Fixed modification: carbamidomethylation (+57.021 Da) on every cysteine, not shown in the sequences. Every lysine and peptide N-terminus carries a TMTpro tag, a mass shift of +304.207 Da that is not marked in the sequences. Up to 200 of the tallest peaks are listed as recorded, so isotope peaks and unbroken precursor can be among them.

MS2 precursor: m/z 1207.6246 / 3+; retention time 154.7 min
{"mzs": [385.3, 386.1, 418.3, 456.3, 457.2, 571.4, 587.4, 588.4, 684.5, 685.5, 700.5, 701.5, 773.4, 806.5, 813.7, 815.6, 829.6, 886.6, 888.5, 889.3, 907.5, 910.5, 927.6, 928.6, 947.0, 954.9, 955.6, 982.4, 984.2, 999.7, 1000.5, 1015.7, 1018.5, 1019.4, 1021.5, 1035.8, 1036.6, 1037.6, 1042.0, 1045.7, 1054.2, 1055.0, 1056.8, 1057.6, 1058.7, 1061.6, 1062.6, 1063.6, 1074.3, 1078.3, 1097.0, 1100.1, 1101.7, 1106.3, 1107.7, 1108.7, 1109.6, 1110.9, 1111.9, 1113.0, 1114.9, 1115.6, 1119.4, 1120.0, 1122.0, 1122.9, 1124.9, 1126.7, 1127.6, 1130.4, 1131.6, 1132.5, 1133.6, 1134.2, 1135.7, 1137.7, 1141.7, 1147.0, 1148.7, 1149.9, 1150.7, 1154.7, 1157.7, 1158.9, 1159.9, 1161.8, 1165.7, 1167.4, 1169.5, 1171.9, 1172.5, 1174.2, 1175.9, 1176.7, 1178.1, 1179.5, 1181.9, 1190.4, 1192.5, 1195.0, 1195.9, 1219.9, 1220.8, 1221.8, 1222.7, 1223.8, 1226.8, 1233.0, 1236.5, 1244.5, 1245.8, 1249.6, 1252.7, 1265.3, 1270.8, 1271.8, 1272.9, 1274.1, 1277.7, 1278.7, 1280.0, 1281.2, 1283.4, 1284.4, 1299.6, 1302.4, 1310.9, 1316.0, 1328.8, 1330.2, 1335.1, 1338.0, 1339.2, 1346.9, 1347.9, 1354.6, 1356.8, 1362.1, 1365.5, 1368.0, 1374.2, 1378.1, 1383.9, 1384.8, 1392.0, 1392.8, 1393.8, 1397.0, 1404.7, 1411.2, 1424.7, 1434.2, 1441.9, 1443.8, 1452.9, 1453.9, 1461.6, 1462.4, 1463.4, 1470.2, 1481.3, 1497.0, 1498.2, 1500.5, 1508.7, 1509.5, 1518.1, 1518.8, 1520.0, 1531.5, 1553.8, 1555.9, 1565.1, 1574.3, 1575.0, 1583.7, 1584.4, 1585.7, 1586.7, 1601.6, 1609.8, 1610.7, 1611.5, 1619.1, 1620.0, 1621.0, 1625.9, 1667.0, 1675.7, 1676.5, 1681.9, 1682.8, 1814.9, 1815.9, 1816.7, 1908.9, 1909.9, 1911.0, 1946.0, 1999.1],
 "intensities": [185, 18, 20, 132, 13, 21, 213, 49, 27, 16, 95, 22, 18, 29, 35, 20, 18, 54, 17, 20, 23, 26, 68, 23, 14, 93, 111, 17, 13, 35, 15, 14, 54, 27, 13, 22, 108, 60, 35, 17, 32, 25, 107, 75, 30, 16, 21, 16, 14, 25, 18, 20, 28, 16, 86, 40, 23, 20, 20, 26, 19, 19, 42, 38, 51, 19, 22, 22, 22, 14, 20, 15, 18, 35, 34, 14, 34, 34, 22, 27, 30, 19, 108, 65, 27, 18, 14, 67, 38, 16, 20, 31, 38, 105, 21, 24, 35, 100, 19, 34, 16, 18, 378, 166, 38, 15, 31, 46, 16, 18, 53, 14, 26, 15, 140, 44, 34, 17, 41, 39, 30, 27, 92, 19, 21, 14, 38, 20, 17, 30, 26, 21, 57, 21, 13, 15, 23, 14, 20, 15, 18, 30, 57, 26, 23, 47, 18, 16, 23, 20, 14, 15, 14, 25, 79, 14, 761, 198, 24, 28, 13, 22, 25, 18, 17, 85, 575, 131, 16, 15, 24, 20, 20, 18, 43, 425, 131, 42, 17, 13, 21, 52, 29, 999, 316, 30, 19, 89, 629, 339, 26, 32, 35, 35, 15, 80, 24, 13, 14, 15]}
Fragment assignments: y3 +LPR = 385.3, y4 +A = 456.3, y5 +M = 587.4, y6 +L = 700.5, y8 +NL = 927.6, y9 +E = 1056.8, y10 +T = 1157.7, y11 +L = 1270.8, y12 +I = 1383.9, y13 +L = 1497.0, b1 +L = 418.3, b4 +CEV = 806.5, b5 +T = 907.5, b6 +E = 1036.6, b7 +A = 1107.7, b8 +I = 1220.8, b9 +G = 1277.7, b10 +D = 1392.8, b12 +CE = 1681.9, b14 +NL = 1908.9, b14(2+) = 954.9, b20(2+) = 1283.4, b22(2+) +EN = 1404.7, b23(2+) +L = 1461.6, b24(2+) +L = 1518.1, b25(2+) +M = 1583.7, b26(2+) +A = 1619.1, b27(2+) +L = 1675.7, b6-18 = 1018.5, y3 M+1 = 386.1, y4 M+1 = 457.2, y5 M+1 = 588.4, y6 M+1 = 701.5, y8 M+1 = 928.6, b6-18 M+1 = 1019.4, b6 M+1 = 1037.6, y9 M+1 = 1057.6, b7 M+1 = 1108.7, y10 M+1 = 1158.9, b8 M+1 = 1221.8, y11 M+1 = 1271.8, b9 M+1 = 1278.7, y12 M+1 = 1384.8, b10 M+1 = 1393.8, y13 M+1 = 1498.2, b12 M+1 = 1682.8, b14 M+1 = 1909.9
Match: LCEVTEAIGDCENLSELILTENLLMALPR [0.99]
Modified residues: only the fixed ones; Chemical formula: C149[13C]7H263N37[15N]2O52S3; Theoretical neutral mass: 3619.8472 Da; Precursor mass error: +1.3 ppm; Share of listed intensity explained: 56%; Bonds covered: 22 of 28; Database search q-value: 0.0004; From protein: Protein scribble homolog (SCRIB, Q14160); Protein positions: 278-306; Neutral mass: 3619.852 Da; Order not shown by the fragments: C2-V4, C11-E12, N13-L14, S15-E16, P28-R29

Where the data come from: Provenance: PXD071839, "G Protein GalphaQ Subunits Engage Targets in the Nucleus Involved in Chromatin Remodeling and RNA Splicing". Source species: Homo sapiens. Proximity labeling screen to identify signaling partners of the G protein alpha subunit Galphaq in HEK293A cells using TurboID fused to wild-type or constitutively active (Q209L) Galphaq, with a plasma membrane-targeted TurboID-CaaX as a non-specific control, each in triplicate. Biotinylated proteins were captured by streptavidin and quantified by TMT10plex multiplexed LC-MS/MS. Recorded for this sample: strain: HEK293A; material: cells; extract: streptavidin pulldown of biotinylated proteins; multiplexed conditions: Galphaq(Q209L)-TurboID, Galphaq(wild type)-TurboID, TurboID-CaaX control. Digestion was done with trypsin. Which instrument and fragmentation? Orbitrap Fusion and CID. Expect fragment mass errors of up to 0.5 m/z.